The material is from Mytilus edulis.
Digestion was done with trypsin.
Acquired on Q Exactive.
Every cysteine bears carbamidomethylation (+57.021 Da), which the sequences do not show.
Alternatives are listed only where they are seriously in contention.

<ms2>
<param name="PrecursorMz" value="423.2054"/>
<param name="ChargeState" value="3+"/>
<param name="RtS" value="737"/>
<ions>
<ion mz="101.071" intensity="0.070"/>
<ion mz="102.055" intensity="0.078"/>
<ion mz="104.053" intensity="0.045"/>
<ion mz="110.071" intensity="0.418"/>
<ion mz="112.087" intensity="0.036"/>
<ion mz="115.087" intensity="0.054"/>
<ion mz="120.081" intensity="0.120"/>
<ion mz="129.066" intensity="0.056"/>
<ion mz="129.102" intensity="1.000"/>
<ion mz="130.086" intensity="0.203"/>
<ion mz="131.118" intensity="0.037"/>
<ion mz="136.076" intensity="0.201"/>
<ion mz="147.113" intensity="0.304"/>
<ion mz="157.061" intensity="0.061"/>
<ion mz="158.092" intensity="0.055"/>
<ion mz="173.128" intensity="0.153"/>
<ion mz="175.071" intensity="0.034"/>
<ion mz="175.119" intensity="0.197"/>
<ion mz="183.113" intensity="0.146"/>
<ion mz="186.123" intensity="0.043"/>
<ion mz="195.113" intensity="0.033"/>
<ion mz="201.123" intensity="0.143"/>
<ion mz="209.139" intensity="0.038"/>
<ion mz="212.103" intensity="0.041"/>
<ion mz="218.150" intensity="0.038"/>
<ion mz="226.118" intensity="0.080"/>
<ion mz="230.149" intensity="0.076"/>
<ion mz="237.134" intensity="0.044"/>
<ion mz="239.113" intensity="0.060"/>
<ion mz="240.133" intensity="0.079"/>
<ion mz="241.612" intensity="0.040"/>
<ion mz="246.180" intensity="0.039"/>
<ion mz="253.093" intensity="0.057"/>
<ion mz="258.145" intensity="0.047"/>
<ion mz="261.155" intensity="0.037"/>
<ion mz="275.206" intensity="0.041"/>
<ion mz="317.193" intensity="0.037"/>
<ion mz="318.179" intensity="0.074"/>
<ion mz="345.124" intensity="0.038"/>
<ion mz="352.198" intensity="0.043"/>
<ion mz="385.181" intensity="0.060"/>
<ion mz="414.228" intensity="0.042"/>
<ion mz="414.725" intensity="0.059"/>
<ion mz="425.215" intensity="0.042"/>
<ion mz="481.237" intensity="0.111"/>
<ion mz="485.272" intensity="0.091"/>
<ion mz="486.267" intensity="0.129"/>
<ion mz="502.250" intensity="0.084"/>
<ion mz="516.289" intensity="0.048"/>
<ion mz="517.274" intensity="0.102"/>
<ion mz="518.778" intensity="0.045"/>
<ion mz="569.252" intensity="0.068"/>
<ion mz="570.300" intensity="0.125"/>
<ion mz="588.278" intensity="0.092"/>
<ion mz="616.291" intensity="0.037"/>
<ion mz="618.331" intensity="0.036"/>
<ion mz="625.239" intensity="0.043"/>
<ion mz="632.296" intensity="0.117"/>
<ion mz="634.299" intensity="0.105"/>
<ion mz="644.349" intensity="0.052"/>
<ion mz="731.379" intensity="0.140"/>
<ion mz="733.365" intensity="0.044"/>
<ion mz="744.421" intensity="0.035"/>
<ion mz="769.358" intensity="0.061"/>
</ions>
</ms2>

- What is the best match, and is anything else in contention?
  #1 LQEQHDAEAAR (98%)

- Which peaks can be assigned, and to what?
  101.071 (imm Q) | 102.055 (imm E) | 110.071 (imm H) | 112.087 (imm R-NH3) | 158.092 (y1-NH3) | 175.119 (y1) | 317.193 (y3) | 385.181 (y7++) | 481.237 (b4-H2O) | 517.274 (y5) | 569.252 (y10-NH3++) | 632.296 (y6) | 769.358 (y7)

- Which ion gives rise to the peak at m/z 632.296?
  The peak at m/z 632.296 belongs to y6, i.e. the last 6 residues (DAEAAR), charge 1+.